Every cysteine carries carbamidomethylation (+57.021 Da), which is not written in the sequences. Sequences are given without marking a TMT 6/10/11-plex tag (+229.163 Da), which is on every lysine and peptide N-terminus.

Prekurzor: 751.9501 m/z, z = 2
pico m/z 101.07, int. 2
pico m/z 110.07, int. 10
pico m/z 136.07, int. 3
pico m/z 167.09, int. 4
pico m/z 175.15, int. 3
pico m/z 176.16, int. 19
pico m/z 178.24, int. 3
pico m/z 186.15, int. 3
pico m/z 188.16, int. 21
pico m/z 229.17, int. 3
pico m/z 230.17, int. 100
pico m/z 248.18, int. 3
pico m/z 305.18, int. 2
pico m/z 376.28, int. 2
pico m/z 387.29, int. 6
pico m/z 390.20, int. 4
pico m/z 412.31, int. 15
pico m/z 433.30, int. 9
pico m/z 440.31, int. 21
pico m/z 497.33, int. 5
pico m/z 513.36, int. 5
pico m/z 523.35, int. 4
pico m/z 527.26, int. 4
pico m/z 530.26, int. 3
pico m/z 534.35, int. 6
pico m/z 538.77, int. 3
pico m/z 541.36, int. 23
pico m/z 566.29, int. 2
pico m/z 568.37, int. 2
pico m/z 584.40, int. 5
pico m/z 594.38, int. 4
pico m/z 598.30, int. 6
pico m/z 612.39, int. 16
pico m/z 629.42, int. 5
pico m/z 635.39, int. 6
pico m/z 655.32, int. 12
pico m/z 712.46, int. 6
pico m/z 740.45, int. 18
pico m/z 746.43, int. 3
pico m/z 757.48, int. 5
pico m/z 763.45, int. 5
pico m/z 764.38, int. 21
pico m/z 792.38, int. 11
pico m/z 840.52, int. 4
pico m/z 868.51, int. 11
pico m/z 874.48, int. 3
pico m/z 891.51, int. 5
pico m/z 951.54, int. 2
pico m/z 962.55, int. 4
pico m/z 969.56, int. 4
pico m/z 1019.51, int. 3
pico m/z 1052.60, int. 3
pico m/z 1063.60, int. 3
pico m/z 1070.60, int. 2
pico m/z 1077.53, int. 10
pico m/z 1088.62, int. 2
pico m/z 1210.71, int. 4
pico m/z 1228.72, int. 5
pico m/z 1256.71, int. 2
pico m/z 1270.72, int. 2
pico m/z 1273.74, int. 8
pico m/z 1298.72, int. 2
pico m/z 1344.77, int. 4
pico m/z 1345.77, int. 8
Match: LPTAEVEGTK
Match confidence: 0.70
Could also be: LPTAEVETGK [0.15]
Precursor neutral mass: 1501.886 Da
What each peak is, assuming the first: 230.17 (whole tag), 541.36 (b3), 440.31 (b2), 612.39 (b4), 412.31 (a2), 534.35 (y3), 513.36 (a3), 891.51 (y6), 962.55 (y7), 594.38 (b4-H2O), 969.56 (b7), 523.35 (b3-H2O), 840.52 (b6), 1063.60 (y8), 874.48 (y6-NH3), 376.28 (y1), 951.54 (b7-H2O)

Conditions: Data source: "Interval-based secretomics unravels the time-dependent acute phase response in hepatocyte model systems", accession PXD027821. The sample material stems from Homo sapiens. The sample: material: secretome (cell culture supernatant). Proteins were proteolysed with trypsin. Instrument: Q Exactive.